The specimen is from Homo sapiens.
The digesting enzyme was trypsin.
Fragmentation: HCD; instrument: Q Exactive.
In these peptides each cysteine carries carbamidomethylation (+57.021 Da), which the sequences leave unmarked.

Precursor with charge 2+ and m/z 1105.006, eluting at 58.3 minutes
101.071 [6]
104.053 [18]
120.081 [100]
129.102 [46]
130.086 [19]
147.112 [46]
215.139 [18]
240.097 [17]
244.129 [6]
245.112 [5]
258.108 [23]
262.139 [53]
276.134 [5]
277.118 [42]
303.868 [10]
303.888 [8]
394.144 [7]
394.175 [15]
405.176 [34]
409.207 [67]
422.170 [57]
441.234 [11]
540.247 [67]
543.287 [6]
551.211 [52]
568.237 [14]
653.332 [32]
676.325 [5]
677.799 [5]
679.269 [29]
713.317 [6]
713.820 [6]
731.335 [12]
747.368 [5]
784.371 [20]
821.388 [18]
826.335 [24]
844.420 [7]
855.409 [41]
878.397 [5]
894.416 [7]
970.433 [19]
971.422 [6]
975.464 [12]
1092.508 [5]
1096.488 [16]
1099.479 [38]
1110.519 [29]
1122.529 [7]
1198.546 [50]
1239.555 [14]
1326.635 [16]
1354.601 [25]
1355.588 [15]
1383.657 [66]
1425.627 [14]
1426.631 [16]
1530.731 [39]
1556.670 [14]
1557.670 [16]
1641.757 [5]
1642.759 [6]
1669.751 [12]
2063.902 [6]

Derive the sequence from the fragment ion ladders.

Precursor: m/z 1105.006; charge: 2+; neutral mass: 2207.997 Da.

y series, read from the C-terminus, beginning at water plus a proton (19.018):
y1 147.112: +128.094 = K
y2 262.139: +115.027 = D
y3 409.207: +147.068 = F
y4 540.247: +131.040 = M
y5 653.332: +113.085 = L/I
y6 784.371: +131.039 = M
y7 855.409: +71.038 = A
y8 970.433: +115.024 = D
y9 1099.479: +129.046 = E
y10 1198.546: +99.067 = V
y11 1326.635: +128.089 = K
y12 1383.657: +57.022 = G
y13 1530.731: +147.074 = F
Remainder from the last y ion to MH+: 678.27 = an unread stretch

b series read N-terminus first; origin at a proton (1.007):
b ion 422.170: +421.163 = an unread stretch
b ion 551.211: +129.041 = E
b ion 679.269: +128.058 = Q
b ion 826.335: +147.066 = F
b ion 1110.519: +284.184 = a gap that could be K + R
b ion 1239.555: +129.036 = E
b ion 1354.601: +115.046 = D
b ion 1425.627: +71.026 = A
b ion 1556.670: +131.043 = M
b ion 1669.751: +113.081 = L/I

Reading, N- to C-terminus: (421.163 Da)EQFGKVEDAMLMFDK (unresolved stretches are given as masses). L = Leu or Ile.

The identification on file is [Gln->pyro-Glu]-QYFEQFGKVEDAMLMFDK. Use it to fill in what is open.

[Gln->pyro-Glu]-QYF accounts for the 421.163 gap (calc. 421.164).
Its calculated mass is 2207.991 Da, and the precursor gives 2207.997.

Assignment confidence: 99%
What each peak is:
101.071: immonium Q
104.053: immonium M
120.081: immonium F
129.102: y1-H2O
130.086: y1-NH3
147.112: y1
240.097: int(EQ-H2O)
244.129: y2-H2O
245.112: y2-NH3
258.108: int(EQ)
262.139: y2
276.134: int(QF)
277.118: int(FE)
394.144: int(MFD)
394.175: a3
405.176: int(FEQ)
409.207: y3
422.170: b3
540.247: y4
551.211: b4
568.237: int(YFEQ)
653.332: y5
677.799: b11^2
679.269: b5
713.317: b12^2
713.820: b12^2 13C
784.371: y6
821.388: y14-NH3^2
826.335: b6
855.409: y7
894.416: y15^2
970.433: y8
1092.508: b9-H2O
1096.488: precursor-NH3^2
1099.479: y9
1110.519: b9
1198.546: y10
1239.555: b10
1326.635: y11
1354.601: b11
1383.657: y12
1425.627: b12
1426.631: b12 13C
1530.731: y13
1556.670: b13
1557.670: b13 13C
1641.757: y14-NH3
1642.759: y14-NH3 13C
1669.751: b14